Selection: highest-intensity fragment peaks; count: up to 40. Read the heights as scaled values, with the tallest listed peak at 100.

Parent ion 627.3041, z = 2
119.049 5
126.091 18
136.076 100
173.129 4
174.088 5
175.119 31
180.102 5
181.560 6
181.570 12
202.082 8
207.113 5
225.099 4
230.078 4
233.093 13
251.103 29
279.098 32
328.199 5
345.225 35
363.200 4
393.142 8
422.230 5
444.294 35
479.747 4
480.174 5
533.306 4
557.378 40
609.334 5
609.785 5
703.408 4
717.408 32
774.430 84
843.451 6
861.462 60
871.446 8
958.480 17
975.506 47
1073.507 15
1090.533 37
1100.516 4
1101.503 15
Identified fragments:
* 175.119 = y1 +R
* 345.225 = y2 +K(ac)
* 444.294 = y3 +V
* 557.378 = y4 +L
* 717.408 = y5 +C(cam)
* 774.430 = y6 +G
* 861.462 = y7 +S
* 975.506 = y8 +N
* 1090.533 = y9 +D
* 279.098 = b2 +YD
* 393.142 = b3 +N
* 480.174 = b4 +S
* 328.199 = y2-NH3
* 843.451 = y7-H2O
* 422.230 = y7-H2O++
* 958.480 = y8-NH3
* 479.747 = y8-NH3++
* 1073.507 = y9-NH3
* 251.103 = a2
* 174.088 = int. NS-CO
* 202.082 = int. NS
* 230.078 = int. DN
* 126.091 = imm(K(ac)-NH3)
* 136.076 = imm(Y)
Leading candidate: YDNSGC(cam)LVK(ac)R
Confidence in the match: secure, 99%
Also possible: none found
PTMs: carbamidomethylation on C6 and acetylation on K9; Monoisotopic mass: 1252.5870 Da; Precursor mass error: +5.3 ppm; Matched intensity: 87%; Source protein: DNA-directed RNA polymerase III subunit RPC1 (RPO31, P04051); Residues: 977-986; Protein's organism: Saccharomyces cerevisiae; Residues whose order the peaks leave open: none

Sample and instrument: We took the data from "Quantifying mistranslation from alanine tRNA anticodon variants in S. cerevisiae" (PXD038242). The sample is from Saccharomyces cerevisiae. Conditions of this sample: material: cells; medium: medium lacking leucine and uracil. Digestion was done with trypsin. Acquired on Orbitrap Eclipse with HCD.